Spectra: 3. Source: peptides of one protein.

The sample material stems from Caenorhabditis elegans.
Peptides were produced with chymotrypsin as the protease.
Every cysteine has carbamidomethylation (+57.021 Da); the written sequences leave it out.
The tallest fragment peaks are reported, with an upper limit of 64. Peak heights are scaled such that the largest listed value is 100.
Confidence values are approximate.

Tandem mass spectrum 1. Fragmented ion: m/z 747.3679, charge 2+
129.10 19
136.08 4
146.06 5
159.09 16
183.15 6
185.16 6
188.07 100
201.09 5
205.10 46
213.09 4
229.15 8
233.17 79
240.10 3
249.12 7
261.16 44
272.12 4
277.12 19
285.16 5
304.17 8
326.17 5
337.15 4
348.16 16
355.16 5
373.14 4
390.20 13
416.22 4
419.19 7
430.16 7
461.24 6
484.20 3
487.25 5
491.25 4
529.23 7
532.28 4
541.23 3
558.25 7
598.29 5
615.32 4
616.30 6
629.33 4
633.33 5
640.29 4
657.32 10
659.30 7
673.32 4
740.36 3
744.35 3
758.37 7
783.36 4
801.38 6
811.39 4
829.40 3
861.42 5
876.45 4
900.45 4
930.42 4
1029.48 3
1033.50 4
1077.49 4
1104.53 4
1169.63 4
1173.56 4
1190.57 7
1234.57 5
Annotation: 205.10 (y1 +W), 304.17 (y2 +V), 861.42 (y7), 1033.50 (y9 +AT), 1104.53 (y10 +A), 261.16 (b2 +IF), 390.20 (b3 +E), 461.24 (b4 +A), 532.28 (b5 +A), 633.33 (b6 +T), 876.45 (b8 +KD), 1190.57 (b11 +EQG), 615.32 (b6-H2O), 233.17 (a2), 201.09 (int. EA), 249.12 (int. FE-CO), 272.12 (int. EAA), 277.12 (int. FE), 285.16 (int. QGV), 348.16 (int. FEA), 373.14 (int. DEQ), 416.22 (int. ATKD), 419.19 (int. FEAA), 430.16 (int. DEQG), 159.09 (imm(W))
Interpretation: IFEAATKDEQGVW [0.99]

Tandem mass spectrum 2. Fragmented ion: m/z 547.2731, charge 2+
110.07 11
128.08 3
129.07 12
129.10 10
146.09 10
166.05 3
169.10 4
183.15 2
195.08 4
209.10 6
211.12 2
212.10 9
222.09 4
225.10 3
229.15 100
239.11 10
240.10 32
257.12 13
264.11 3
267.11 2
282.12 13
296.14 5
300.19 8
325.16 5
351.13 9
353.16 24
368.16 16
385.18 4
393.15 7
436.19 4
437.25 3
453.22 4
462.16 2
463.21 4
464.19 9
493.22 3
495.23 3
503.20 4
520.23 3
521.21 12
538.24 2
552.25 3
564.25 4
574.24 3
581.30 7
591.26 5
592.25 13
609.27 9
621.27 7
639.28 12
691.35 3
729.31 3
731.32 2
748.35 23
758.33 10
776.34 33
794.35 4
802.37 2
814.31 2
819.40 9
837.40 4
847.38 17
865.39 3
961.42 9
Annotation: 229.15 (y2 +PL), 300.19 (y3 +A), 437.25 (y4 +H), 581.30 (y6 +GS), 257.12 (b2 +QQ), 385.18 (b3 +Q), 794.35 (b7), 865.39 (b8 +A), 691.35 (y7-H2O), 239.11 (b2-H2O), 240.10 (b2-NH3), 368.16 (b3-NH3), 495.23 (b4-H2O), 552.25 (b5-H2O), 639.28 (b6-H2O), 776.34 (b7-H2O), 847.38 (b8-H2O), 169.10 (int. AP), 209.10 (int. HA), 225.10 (int. SH), 264.11 (int. GSH-H2O), 282.12 (int. GSH), 296.14 (int. SHA), 353.16 (int. GSHA), 110.07 (imm(H))
Interpretation: QQQQGSHAPL [0.99]

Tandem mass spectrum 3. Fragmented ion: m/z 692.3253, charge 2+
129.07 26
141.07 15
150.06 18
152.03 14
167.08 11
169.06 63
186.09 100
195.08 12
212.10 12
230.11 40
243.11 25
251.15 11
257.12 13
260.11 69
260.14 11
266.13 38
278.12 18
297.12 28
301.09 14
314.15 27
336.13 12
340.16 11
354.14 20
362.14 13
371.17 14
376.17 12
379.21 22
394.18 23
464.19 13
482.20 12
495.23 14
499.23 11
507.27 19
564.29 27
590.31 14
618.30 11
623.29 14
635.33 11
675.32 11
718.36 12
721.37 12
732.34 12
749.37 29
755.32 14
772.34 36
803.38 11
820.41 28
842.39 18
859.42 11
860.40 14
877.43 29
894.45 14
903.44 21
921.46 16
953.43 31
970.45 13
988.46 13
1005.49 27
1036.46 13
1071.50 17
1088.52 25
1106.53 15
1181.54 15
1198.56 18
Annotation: 150.06 (y1 +M), 278.12 (y2 +Q), 772.34 (y6), 1198.56 (y10), 186.09 (b2 +GQ), 243.11 (b3 +G), 371.17 (b4 +Q), 499.23 (b5 +Q), 749.37 (b7 +IH), 877.43 (b8 +Q), 1005.49 (b9 +Q), 1106.53 (b10 +T), 260.11 (y2-H2O), 362.14 (y3-NH3), 755.32 (y6-NH3), 1181.54 (y10-NH3), 169.06 (b2-NH3), 354.14 (b4-NH3), 482.20 (b5-NH3), 732.34 (b7-NH3), 859.42 (b8-H2O), 860.40 (b8-NH3), 988.46 (b9-NH3), 1088.52 (b10-H2O), 721.37 (a7), 212.10 (int. QT-H2O), 230.11 (int. QT), 251.15 (int. IH), 257.12 (int. QQ), 266.13 (int. HQ), 314.15 (int. QGQ), 379.21 (int. QIH), 394.18 (int. HQQ), 495.23 (int. HQQT), 507.27 (int. QQIH)
Interpretation: GQGQQIHQQTQM [0.99]

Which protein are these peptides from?
Ras GTPase-activating protein-binding protein gtbp-1 (gtbp-1, Q21351).

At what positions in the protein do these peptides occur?
GQGQQIHQQTQM (270-281), QQQQGSHAPL (290-299), IFEAATKDEQGVW (394-406).

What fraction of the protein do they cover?
The sequence coverage is 35 of 473 residues, equal to 7%.